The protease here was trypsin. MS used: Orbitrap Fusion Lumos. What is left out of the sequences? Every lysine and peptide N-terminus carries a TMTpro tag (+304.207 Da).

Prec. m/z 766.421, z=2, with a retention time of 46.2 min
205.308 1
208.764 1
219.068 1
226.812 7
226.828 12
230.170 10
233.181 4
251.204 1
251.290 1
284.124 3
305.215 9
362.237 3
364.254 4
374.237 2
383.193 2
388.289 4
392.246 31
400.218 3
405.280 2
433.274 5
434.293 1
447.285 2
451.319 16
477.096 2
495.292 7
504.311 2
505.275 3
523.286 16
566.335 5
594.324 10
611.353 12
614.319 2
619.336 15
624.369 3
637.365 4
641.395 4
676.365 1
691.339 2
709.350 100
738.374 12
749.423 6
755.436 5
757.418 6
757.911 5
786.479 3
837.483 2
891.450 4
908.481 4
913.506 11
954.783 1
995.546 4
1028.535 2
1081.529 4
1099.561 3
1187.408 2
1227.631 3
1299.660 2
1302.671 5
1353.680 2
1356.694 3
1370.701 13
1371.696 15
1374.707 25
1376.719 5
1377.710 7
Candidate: GAADGTNW[+3.9949]K
Confidence in the match: 90%
Runners-up: none
PTMs: oxidation to kynurenine on W8 | Elemental formula: C54[13C]14H108N14[15N]4O21 | Calculated monoisotopic mass: 1530.8288 Da | Share of listed intensity explained: 22% | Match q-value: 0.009 | Order not shown by the fragments: none
Peaks accounted for: y1 (451.319), b4 (619.336), y5 (913.506), tag ion (305.215), parent-H2O^2 (757.418), b2 (433.274), parent-NH3^2 (757.911), y3 (755.436), b7 (891.450), y2 (641.395), b8 (1081.529), y2-NH3 (624.369), b1 (362.237), y7 (1099.561), b3 (504.311), y6 (1028.535), a2 (405.280), b5 (676.365), y1-NH3 (434.293)